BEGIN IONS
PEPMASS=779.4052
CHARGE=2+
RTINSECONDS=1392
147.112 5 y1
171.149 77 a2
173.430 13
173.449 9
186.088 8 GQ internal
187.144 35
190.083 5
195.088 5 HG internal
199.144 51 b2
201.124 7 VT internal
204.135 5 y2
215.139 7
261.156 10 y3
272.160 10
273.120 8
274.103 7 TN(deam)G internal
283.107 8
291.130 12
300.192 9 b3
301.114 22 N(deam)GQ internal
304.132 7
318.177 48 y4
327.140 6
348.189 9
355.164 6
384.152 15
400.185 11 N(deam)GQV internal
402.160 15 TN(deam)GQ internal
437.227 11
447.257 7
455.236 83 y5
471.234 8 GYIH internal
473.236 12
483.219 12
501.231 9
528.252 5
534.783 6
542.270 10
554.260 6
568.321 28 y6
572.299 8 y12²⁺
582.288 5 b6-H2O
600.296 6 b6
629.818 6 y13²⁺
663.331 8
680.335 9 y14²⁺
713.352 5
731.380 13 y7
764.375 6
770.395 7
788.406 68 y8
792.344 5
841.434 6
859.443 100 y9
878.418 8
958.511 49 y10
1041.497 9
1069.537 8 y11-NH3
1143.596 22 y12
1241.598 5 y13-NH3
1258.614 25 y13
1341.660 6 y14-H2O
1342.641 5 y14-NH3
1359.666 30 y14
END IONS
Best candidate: VVTN(deam)GQVAGYIHGGGK
Match confidence: 0.99
Other candidates: none close
Modified residues: deamidation on N4
Formula: C68H108N20O22
Theoretical neutral mass: 1556.7947 Da
Precursor error: +0.7 ppm
Source protein: Elongation factor Ts (tsf, Q185S9)
Protein positions: 147-162
Organism: Clostridioides difficile
Precursor neutral mass: 1556.796 Da
Order not shown by the fragments: G5-Q6

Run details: Material from Clostridioides difficile 630 was analysed. Sample conditions: strain: 630; material: cell lysate; extract: RNA-bait pull-down eluate (streptavidin beads). Digestion was done with trypsin. The fragmentation method was HCD, and the measurements were made on Orbitrap Fusion.